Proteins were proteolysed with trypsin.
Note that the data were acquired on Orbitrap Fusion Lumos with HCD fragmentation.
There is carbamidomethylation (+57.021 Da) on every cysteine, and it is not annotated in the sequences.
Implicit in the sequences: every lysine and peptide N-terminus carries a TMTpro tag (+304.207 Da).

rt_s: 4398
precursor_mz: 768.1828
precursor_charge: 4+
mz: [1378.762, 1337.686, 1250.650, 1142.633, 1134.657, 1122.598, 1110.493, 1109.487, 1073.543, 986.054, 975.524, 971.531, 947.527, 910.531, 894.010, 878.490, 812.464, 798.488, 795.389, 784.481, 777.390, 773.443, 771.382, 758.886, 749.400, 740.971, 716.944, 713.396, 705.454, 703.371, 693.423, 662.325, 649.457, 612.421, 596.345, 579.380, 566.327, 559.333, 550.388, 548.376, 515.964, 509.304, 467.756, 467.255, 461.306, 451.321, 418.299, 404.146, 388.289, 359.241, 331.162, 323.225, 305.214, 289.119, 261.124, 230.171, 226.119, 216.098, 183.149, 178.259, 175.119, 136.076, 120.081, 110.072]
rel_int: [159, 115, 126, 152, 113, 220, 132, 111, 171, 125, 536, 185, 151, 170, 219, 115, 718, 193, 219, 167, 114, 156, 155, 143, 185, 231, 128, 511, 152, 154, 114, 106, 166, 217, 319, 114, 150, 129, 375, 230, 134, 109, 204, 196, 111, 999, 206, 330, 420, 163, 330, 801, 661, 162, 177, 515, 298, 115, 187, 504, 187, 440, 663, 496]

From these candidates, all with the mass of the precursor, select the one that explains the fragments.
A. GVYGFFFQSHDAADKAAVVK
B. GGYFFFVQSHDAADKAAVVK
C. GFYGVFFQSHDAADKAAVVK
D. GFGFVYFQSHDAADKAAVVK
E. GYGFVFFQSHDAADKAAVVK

Which one? D, GFGFVYFQSHDAADKAAVVK.

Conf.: 0.99
Peak annotations: 451.321 y1, 550.388 y2, 649.457 y3, 612.421 y6++, 705.454 y8++, 740.971 y9++, 798.488 y10++, 910.531 y12++, 509.304 b2, 566.327 b3, 713.396 b4, 812.464 b5, 975.524 b6, 1122.598 b7, 1250.650 b8, 1337.686 b9, 795.389 b11++, 947.527 a6, 216.098 internal QS, 110.072 Imm-H, 120.081 Imm-F, 136.076 Imm-Y, 305.214 tag ion